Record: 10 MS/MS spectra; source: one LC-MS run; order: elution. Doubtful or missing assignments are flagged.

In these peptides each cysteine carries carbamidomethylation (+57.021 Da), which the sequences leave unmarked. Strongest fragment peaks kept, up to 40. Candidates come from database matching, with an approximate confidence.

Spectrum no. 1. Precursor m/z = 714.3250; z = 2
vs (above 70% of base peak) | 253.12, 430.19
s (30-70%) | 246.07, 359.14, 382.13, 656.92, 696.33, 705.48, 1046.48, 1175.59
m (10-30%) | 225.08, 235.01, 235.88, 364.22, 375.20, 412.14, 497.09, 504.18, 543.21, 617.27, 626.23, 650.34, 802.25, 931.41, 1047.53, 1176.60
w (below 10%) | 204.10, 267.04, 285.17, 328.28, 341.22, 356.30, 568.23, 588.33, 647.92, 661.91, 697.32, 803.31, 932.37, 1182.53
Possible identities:
1) N(deam)HEDEGKLEEAR: confident, 98%
Bond coverage: 9 of 11; Source protein: Serine hydroxymethyltransferase (glyA, P39148); Precursor neutral mass: 1426.635 Da
Peak labels: [(246.07, "y_2"), (375.20, "y_3"), (504.18, "y_4"), (617.27, "y_5"), (931.41, "y_8"), (1046.48, "y_9"), (1175.59, "y_10"), (588.33, "y_10(2+)"), (656.92, "y_11(2+)"), (253.12, "b_2"), (382.13, "b_3"), (497.09, "b_4"), (626.23, "b_5"), (1182.53, "b_10"), (647.92, "y_11-18(2+)"), (235.01, "b_2-18"), (225.08, "a_2"), (364.22, "b_3-18 or y_6-18(2+)"), (705.48, "p-18(2+)"), (932.37, "y_8 isotope"), (1047.53, "y_9 isotope"), (1176.60, "y_10 isotope")]

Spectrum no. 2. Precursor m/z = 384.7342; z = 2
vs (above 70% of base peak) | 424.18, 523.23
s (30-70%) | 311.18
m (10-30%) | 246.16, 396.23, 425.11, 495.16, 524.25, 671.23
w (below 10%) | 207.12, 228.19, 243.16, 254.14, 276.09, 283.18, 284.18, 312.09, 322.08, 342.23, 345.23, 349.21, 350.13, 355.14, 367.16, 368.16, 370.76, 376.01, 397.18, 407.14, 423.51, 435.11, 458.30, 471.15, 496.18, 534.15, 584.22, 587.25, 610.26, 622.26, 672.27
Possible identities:
1) QAE(-h2o)LVVK: tentative, 50%
Precursor neutral mass: 767.454 Da
Peak labels: [(246.16, "y_2"), (345.23, "y_3"), (458.30, "y_4"), (311.18, "b_3"), (424.18, "b_4"), (523.23, "b_5"), (622.26, "b_6"), (228.19, "y_2-18"), (407.14, "b_4-17"), (283.18, "a_3"), (396.23, "a_4"), (425.11, "b_4 isotope"), (524.25, "b_5 isotope")]

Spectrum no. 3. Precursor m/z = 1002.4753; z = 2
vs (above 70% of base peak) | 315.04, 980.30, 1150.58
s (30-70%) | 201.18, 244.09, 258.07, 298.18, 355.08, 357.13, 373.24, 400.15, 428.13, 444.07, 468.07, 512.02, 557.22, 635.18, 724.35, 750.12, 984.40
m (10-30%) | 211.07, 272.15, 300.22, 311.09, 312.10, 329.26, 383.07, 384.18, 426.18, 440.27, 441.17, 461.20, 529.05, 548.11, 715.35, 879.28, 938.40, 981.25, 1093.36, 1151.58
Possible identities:
1) ALDGAEPAEGITEDSSNTVK: confident, 99%
Bond coverage: 12 of 19; Source protein: Phosphate-binding protein PstS (pstS, P46338); Precursor neutral mass: 2002.936 Da
Peak labels: [(461.20, "y_4"), (548.11, "y_5"), (635.18, "y_6"), (750.12, "y_7"), (879.28, "y_8"), (980.30, "y_9"), (1093.36, "y_10"), (1150.58, "y_11"), (724.35, "y_14(2+)"), (300.22, "b_3"), (357.13, "b_4"), (428.13, "b_5"), (557.22, "b_6"), (715.35, "y_14-18(2+)"), (272.15, "a_3"), (400.15, "a_5"), (529.05, "a_6"), (329.26, "y_3-18 or a_4"), (981.25, "y_9 isotope"), (1151.58, "y_11 isotope")]

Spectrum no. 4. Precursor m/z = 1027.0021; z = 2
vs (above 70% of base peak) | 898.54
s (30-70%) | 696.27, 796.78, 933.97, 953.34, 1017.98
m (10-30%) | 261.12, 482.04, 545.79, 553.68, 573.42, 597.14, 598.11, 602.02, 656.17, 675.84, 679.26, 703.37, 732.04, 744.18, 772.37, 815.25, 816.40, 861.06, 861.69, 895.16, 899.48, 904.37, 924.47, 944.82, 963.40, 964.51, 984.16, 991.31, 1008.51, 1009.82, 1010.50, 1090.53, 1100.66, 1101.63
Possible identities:
1) ADEGHSFAHHLFIEQSVK isolated at M+1: confident, 98%
Bond coverage: 11 of 17; Source protein: Uncharacterized protein YtxK (ytxK, P37876); Precursor neutral mass: 2051.990 Da (M+1 peak)
Peak labels: [(703.37, "y_6"), (963.40, "y_8"), (1100.66, "y_9"), (933.97, "y_16(2+)"), (991.31, "y_17(2+)"), (597.14, "b_6"), (744.18, "b_7"), (815.25, "b_8"), (732.04, "b_13(2+)"), (796.78, "b_14(2+)"), (953.34, "b_17(2+)"), (1017.98, "p-18(2+)"), (964.51, "y_8 isotope")]

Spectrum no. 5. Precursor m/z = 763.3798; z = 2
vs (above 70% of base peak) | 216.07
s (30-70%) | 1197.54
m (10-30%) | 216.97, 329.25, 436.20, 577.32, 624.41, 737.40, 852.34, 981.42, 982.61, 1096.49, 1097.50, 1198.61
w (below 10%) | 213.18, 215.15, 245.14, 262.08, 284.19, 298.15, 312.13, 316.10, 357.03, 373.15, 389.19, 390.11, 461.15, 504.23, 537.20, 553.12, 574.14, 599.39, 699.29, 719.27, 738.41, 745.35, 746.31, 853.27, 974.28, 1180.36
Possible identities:
1) SQITDEDISFSKR: confident, 99%
Bond coverage: 9 of 12; Source protein: Homoserine dehydrogenase (hom, P19582); Precursor neutral mass: 1524.745 Da
Peak labels: [(390.11, "y_3"), (537.20, "y_4"), (624.41, "y_5"), (737.40, "y_6"), (852.34, "y_7"), (981.42, "y_8"), (1096.49, "y_9"), (1197.54, "y_10"), (599.39, "y_10(2+)"), (216.07, "b_2"), (329.25, "b_3"), (373.15, "y_3-17"), (719.27, "y_6-18"), (312.13, "b_3-17"), (738.41, "y_6 isotope"), (853.27, "y_7 isotope"), (1097.50, "y_9 isotope"), (1198.61, "y_10 isotope")]

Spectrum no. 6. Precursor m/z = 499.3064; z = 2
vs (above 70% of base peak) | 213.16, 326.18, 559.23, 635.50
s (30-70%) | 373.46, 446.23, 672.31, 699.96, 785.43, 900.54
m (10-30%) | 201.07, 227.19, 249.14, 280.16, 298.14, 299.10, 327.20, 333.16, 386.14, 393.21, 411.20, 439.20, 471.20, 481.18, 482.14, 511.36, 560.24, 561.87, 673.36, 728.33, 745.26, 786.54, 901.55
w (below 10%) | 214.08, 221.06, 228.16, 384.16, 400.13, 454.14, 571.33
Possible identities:
1) PDLIIISAR: confident, 99%
Bond coverage: 6 of 8; Source protein: Petrobactin-binding protein YclQ (yclQ, P94421); Precursor neutral mass: 996.598 Da
Peak labels: [(333.16, "y_3"), (446.23, "y_4"), (559.23, "y_5"), (280.16, "y_5(2+)"), (672.31, "y_6"), (785.43, "y_7"), (393.21, "y_7(2+)"), (900.54, "y_8"), (213.16, "b_2"), (326.18, "b_3"), (439.20, "b_4"), (298.14, "a_3"), (411.20, "a_4"), (560.24, "y_5 isotope"), (673.36, "y_6 isotope"), (786.54, "y_7 isotope"), (901.55, "y_8 isotope")]

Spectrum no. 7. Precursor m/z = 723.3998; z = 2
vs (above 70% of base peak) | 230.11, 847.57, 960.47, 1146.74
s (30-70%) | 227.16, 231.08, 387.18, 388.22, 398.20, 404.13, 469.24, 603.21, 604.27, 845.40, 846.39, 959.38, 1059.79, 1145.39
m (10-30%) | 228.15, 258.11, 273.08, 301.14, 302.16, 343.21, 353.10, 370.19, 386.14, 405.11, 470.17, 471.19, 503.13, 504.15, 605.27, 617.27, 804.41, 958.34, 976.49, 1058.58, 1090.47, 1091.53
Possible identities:
1) TAGASVLTQLVQ(deam)EK: leaning, 65%
2) TAGASVLTQ(deam)LVQEK: doubtful, 25%
Positional isomers that this scan does not fully resolve.
Source protein: Foldase protein PrsA (prsA, P24327); Precursor neutral mass: 1444.785 Da
Peak labels for the first candidate: [(617.27, "y_5"), (846.39, "y_7"), (959.38, "y_8"), (1058.58, "y_9"), (1145.39, "y_10"), (230.11, "b_3"), (301.14, "b_4"), (258.11, "y_2-18"), (370.19, "b_5-18"), (469.24, "b_6-18"), (273.08, "a_4")]

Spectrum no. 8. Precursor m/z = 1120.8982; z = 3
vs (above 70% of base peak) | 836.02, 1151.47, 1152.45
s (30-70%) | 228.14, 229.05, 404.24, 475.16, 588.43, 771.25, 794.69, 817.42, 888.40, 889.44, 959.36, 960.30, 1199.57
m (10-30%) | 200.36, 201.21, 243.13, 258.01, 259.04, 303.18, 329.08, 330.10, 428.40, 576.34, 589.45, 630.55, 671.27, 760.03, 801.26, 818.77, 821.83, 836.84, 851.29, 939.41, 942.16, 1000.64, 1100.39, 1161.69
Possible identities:
1) EVEEALYEHEAIQEIVVAGVPDSYRGETVK isolated at M+1: leaning, 75%
Precursor neutral mass: 3359.673 Da (M+1 peak)
Peak labels: [(939.41, "y_8"), (1151.47, "y_10"), (576.34, "y_10(2+)"), (1199.57, "y_22(2+)"), (671.27, "b_6"), (1100.39, "b_9"), (771.25, "b_13(2+)"), (836.02, "b_14(2+)"), (942.16, "b_16(2+)"), (228.14, "y_2-18"), (329.08, "y_3-18"), (1152.45, "y_10 isotope")]

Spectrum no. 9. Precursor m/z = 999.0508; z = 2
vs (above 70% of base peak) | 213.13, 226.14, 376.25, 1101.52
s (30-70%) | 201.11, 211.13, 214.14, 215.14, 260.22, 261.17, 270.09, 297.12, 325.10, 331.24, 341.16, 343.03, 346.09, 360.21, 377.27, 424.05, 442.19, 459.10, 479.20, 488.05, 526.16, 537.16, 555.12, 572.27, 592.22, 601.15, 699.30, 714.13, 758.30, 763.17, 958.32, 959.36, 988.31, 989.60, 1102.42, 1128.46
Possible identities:
1) AAISEEIQQAK(but)ADIQALK: fairly confident, 90%
Bond coverage: 8 of 17; Source protein: 5-methyltetrahydropteroyltriglutamate--homocysteine methyltransferase (metE, P80877); Precursor neutral mass: 1996.087 Da
Peak labels: [(260.22, "y_2"), (331.24, "y_3"), (459.10, "y_4"), (572.27, "y_5"), (758.30, "y_7"), (343.03, "b_4"), (601.15, "b_6"), (714.13, "b_7"), (325.10, "b_4-18")]

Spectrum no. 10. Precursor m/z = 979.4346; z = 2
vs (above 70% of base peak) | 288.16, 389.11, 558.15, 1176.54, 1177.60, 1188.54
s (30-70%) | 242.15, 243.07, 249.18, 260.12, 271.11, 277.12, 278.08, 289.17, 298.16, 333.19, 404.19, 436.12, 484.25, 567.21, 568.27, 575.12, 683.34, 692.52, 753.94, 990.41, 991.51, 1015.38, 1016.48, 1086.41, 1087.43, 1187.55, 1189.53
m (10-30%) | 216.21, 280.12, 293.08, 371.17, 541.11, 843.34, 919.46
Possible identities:
1) WTN(deam)GDPVTAGDFEYAWK: fairly confident, 95%
Bond coverage: 9 of 16; Source protein: Dipeptide-binding protein DppE (dppE, P26906); Precursor neutral mass: 1956.855 Da
Peak labels: [(333.19, "y_2"), (404.19, "y_3"), (567.21, "y_4"), (843.34, "y_6"), (1015.38, "y_8"), (1086.41, "y_9"), (1187.55, "y_10"), (692.52, "y_12(2+)"), (288.16, "b_2"), (575.12, "b_5"), (558.15, "b_5-17"), (260.12, "a_2")]

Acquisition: The sample was sourced from Bacillus subtilis subsp. subtilis NCIB 3610 = ATCC 6051 = DSM 10. Experimental condition: strain: NCIB 3610; material: pellicle biofilm cells; time: 28 h. Digestion was done with trypsin. Fragmentation mode: HCD. The fragment scans are low resolution (about ±0.5 m/z).